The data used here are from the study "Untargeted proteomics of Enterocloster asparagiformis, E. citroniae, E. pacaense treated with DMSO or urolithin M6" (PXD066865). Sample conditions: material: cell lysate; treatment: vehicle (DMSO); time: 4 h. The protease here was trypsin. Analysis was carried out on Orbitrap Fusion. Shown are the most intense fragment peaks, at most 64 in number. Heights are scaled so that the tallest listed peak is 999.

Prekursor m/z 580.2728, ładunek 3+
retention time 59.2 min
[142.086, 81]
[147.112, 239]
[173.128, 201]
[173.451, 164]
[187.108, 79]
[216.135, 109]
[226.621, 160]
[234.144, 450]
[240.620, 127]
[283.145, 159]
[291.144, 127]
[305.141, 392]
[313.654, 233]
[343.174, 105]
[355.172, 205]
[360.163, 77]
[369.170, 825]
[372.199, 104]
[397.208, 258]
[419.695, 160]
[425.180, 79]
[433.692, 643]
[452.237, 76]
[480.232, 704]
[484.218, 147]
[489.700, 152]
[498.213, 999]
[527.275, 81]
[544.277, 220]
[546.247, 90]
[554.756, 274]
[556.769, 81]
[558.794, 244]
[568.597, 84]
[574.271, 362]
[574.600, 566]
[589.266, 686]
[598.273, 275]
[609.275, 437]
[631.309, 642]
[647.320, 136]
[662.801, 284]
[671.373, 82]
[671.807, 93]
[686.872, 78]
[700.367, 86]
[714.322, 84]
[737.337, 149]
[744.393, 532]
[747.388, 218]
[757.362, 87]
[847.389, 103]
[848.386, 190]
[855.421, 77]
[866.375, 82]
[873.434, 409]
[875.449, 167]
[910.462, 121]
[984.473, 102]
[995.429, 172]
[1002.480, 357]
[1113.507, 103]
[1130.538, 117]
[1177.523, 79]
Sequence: ARDHEQEELSFYSK
Certainty: very strong, 99%
Other possibilities: none close
Modifications: none; Calculated monoisotopic mass: 1737.7958 Da; Explained intensity: 75%; Bonds covered: 11 of 13; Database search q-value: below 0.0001; Protein: Glycine--tRNA ligase (glyQS, A0ABV1DBT8); Position in protein: 262-275; Protein's organism: Enterocloster hominis; Precursor neutral mass: 1737.797 Da; Residues whose order the peaks leave open: A1-D3
Peak assignments: y1 (147.112); y2 (234.144); y3 (397.208); y4 (544.277); y5 (631.309); y6 (744.393); y7 (873.434); y8 (1002.480); y9 (1130.538); b3 (343.174); b4 (480.232); b4^2 (240.620); b5 (609.275); b5^2 (305.141); b6 (737.337); b6^2 (369.170); b7 (866.375); b7^2 (433.692); b8^2 (498.213); b9^2 (554.756); b10^2 (598.273); b11^2 (671.807); y2-18 (216.135); y7-18 (855.421); y8-18 (984.473); y9-17 (1113.507); y9-18^2 (556.769); b6-18^2 (360.163); b7-17^2 (425.180); b8-17^2 (489.700); b9-17^2 (546.247); b10-18 (1177.523); b10-18^2 (589.266); b11-18^2 (662.801); a4 (452.237); parent-18^3 (574.271); parent-17^3 (574.600)